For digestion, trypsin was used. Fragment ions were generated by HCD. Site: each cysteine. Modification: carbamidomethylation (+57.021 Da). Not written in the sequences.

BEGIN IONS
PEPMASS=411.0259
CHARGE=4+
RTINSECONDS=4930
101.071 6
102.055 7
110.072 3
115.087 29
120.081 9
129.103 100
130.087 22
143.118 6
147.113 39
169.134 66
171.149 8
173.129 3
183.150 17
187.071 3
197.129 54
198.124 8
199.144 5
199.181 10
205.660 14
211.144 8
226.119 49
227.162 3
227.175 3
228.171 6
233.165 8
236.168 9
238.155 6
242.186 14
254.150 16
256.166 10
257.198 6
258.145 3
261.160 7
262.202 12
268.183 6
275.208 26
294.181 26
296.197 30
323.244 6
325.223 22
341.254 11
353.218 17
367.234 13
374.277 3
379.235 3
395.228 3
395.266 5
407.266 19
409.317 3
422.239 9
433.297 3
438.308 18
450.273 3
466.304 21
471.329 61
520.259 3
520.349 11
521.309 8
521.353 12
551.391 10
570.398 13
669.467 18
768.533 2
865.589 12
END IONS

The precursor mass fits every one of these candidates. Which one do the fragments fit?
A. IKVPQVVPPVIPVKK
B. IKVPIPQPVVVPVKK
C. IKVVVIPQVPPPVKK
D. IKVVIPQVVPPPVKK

B, that is, IKVPIPQPVVVPVKK.

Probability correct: 99%
Explained peaks: immonium Q at 101.07; y1-H2O at 129.10; y1-NH3 at 130.09; y1 at 147.11; b4-NH3 2+ at 211.14; y4 2+ at 236.17; b2 at 242.19; y2-H2O at 257.20; y2 at 275.21; int(PVV) at 296.20; b3-H2O at 323.24; int(KVP) at 325.22; b3 at 341.25; y3 at 374.28; int(PVVV) at 395.27; int(VPIP) at 407.27; int(PQPV) at 422.24; y8 2+ at 433.30; b4 at 438.31; y4 at 471.33; int(PQPVV) at 521.31; b5 at 551.39; y5 at 570.40; y6 at 669.47; y7 at 768.53; y8 at 865.59